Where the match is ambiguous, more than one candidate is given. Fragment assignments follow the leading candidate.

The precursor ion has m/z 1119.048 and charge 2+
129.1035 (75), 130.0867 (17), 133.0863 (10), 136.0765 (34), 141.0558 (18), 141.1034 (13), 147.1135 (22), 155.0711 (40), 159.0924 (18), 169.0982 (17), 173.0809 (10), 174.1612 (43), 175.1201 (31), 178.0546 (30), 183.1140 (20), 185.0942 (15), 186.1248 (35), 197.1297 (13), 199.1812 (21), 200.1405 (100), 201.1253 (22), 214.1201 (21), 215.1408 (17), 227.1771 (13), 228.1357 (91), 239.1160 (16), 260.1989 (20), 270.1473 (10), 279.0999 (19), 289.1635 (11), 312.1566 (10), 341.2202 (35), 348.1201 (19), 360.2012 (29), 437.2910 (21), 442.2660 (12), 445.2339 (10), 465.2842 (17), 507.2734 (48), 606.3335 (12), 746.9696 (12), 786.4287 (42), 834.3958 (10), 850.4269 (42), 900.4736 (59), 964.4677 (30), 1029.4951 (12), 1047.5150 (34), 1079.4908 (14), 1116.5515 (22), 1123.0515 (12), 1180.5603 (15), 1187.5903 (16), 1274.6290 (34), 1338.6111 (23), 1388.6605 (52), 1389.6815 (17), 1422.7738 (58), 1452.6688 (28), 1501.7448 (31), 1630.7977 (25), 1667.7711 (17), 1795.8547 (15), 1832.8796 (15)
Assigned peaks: {"175.12": "y1", "289.16": "y2", "360.20": "y3", "507.27": "y4", "606.33": "y5", "850.43": "y7", "964.47": "y8", "1079.49": "y9", "1180.56": "y10", "1338.61": "y12", "1452.67": "y13", "1795.85": "y16", "228.14": "b2", "341.22": "b3", "442.27": "b4", "786.43": "y7-CH4SO", "900.47": "y8-CH4SO", "1116.55": "y10-CH4SO", "1187.59": "y11-CH4SO", "1388.66": "y13-CH4SO", "1501.74": "y14-CH4SO", "1630.80": "y15-CH4SO", "1832.88": "y17-CH4SO", "200.14": "a2", "445.23": "internal ITTE"}
Candidates, best first: {"NIITTELNSATDNPM(ox)VFANR": 0.99}
Modified residues: oxidation on M15
Backbone bonds with an ion: 14 of 19
Source protein: Histidine ammonia-lyase (HAL, P42357)
Residues: 416-435
Protein's organism: Homo sapiens
Precursor neutral mass: 2236.081 Da

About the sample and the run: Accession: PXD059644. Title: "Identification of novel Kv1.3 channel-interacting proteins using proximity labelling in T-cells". organism=Homo sapiens. Protease for the digest: trypsin. The mass spectrometer used for acquisition was Q Exactive. Fragment peaks have been charge-reduced to 1+ wherever their charge could be determined.